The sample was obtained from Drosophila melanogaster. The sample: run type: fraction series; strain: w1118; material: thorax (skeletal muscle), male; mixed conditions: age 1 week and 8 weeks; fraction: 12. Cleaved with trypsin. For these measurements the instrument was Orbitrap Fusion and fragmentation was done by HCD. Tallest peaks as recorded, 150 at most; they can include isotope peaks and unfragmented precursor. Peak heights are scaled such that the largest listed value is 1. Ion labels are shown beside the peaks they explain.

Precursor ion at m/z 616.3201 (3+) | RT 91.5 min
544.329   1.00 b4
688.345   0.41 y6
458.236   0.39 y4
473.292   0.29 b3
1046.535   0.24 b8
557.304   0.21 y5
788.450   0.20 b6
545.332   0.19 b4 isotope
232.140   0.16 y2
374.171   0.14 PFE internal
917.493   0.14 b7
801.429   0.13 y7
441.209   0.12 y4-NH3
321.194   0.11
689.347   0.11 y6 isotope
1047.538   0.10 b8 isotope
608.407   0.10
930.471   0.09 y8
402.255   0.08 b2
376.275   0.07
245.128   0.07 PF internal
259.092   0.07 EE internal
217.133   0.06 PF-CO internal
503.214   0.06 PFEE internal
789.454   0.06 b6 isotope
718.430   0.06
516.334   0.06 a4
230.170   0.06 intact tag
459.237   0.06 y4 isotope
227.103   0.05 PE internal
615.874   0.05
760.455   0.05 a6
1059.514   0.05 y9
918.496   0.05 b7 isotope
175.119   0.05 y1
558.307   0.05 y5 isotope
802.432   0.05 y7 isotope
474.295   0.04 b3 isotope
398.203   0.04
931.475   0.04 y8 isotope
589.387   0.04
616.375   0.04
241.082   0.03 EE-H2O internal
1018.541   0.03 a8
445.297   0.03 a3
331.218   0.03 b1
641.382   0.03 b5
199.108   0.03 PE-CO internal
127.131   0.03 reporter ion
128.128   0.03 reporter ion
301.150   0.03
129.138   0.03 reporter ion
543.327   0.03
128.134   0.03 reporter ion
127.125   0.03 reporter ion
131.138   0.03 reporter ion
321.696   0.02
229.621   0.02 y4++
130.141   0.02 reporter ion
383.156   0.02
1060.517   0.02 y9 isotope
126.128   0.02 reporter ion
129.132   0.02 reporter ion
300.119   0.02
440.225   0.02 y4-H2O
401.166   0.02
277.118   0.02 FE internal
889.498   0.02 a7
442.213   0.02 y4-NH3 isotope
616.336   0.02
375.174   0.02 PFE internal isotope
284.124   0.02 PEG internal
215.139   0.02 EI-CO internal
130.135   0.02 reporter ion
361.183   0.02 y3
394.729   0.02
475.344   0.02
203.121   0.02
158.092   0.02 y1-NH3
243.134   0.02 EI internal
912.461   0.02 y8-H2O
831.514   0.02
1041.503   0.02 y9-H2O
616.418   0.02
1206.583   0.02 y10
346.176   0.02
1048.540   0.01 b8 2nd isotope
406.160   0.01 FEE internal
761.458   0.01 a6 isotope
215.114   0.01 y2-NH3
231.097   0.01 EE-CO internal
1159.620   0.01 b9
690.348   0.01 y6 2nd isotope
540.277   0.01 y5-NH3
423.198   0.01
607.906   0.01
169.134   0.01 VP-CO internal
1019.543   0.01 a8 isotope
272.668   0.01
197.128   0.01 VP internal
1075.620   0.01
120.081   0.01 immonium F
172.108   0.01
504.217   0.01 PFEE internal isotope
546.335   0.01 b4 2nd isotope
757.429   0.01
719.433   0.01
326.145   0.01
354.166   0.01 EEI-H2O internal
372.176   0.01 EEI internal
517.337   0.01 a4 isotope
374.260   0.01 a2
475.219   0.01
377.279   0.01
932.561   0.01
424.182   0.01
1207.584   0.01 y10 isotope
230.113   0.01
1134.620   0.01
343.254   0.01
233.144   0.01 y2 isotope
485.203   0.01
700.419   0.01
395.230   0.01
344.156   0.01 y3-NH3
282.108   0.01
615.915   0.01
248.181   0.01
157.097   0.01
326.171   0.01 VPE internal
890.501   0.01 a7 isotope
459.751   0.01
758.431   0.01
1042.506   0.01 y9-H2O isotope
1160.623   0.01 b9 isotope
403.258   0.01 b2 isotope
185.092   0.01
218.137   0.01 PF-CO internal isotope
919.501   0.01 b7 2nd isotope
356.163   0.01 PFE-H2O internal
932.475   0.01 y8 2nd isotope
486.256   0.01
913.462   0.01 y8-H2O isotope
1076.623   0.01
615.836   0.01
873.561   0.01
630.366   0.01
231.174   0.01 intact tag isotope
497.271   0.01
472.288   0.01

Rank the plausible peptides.
1. [TMT6plex]-TAAAPFEEIMVPEGR (confidence 0.90)

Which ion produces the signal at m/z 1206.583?
mz=1206.583; ion=y10; description=the last 10 residues (FEEIMVPEGR), charge 1+

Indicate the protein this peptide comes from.
Crossveinless d (cv-d, Q9VF24), residues 909 to 923.